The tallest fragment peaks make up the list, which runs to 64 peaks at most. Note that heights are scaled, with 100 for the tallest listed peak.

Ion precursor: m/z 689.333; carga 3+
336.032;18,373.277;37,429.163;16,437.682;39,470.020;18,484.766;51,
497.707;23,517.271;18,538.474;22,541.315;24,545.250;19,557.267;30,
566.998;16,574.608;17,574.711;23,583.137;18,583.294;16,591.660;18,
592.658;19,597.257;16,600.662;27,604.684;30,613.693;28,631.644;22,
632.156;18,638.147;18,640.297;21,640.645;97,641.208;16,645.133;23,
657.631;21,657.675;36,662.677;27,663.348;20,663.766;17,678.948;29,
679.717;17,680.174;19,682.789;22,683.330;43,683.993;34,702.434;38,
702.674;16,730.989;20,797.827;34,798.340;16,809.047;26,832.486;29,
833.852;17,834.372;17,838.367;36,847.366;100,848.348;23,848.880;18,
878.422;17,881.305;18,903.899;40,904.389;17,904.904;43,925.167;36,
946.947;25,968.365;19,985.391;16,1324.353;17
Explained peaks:
- y3, 373.28
- y6, 702.43
- y8²⁺, 484.77
- y9²⁺, 541.32
- b5, 557.27
- b7²⁺, 429.16
- b8, 985.39
- b11²⁺, 682.79
- b13²⁺, 797.83
- b14²⁺, 847.37
- b15²⁺, 903.90
- y16-NH3²⁺, 946.95
- b8-NH3, 968.37
- b14-H2O²⁺, 838.37
- p-H2O³⁺, 683.33
Hits:
  REVGDY(ph)GQLHETEVLLK (confident, 99%)
Formula: C87H141N24O32P | Monoisotopic mass: 2064.9881 Da | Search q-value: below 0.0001 | Protein: Tyrosine-protein kinase JAK2 (JAK2, O60674) | Residues: 565-581 | Precursor neutral mass: 2064.977 Da | Order not fixed by the main ion series: R1-D5, Y6-G7, H10-E11, T12-E13, L16-K17

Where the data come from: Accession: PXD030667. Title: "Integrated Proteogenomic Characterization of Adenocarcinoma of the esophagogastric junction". Source organism: Homo sapiens. The digest was prepared with trypsin. Instrument: autoflex.